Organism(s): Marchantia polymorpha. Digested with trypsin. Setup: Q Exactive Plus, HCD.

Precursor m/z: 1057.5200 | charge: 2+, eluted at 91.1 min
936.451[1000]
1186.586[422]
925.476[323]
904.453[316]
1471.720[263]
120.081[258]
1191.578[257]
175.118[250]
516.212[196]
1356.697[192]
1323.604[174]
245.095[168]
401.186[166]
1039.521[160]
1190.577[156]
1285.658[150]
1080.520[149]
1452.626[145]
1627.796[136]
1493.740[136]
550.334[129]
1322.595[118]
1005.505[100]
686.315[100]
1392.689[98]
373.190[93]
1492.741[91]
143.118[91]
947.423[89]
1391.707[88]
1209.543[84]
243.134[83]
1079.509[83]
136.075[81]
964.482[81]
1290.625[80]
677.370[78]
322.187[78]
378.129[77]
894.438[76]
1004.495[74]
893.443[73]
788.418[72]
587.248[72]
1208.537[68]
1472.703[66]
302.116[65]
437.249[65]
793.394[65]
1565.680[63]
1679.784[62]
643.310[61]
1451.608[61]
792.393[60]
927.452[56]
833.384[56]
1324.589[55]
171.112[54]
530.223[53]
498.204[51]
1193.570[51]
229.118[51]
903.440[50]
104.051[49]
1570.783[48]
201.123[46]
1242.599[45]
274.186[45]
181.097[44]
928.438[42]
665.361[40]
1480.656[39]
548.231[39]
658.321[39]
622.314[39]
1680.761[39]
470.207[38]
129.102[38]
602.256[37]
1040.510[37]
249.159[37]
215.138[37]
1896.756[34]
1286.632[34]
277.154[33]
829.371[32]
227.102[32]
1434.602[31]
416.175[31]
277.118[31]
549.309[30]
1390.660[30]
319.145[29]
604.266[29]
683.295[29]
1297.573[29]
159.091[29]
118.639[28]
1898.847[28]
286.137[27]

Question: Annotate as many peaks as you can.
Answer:
ion	m/z
y1 +R	175.118
y2 +V	274.186
y3 +Y	437.249
y4 +L	550.334
y5 +D	665.361
y7 +PY	925.476
y8 +N	1039.521
y9 +F	1186.586
y10 +V	1285.658
y11 +A	1356.697
y12 +D	1471.720
y13 +V	1570.783
y14 +G	1627.796
y16++ +PM(+15.99)	936.451
b2 +LE	243.134
b6	643.310
b8 +DA	829.371
b9 +V	928.438
y16-CH4SO++	904.453
y16-H2O++	927.452
a2	215.138
int. AV-CO	143.118
int. AV	171.112
int. DL-CO	201.123
int. EP	227.102
int. DL	229.118
int. PM(+15.99)	245.095
int. LY-CO	249.159
int. LY	277.154
int. VDA	286.137
int. PM(+15.99)G	302.116
int. PM(+15.99)GV	401.186
int. PM(+15.99)GVD	516.212
int. PM(+15.99)GVDA	587.248
Imm-M	104.051
Imm-F	120.081
Imm-Y	136.075

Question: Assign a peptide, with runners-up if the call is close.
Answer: LEPM(+15.99)GVDAVFNPYDLYVR
Conf.: 99%

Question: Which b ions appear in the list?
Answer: b2, b6, b8 and b9.

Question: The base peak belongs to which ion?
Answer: The ion at m/z 936.451 is y16++, corresponding to the last 16 residues (PMGVDAVFNPYDLYVR), charge 2+.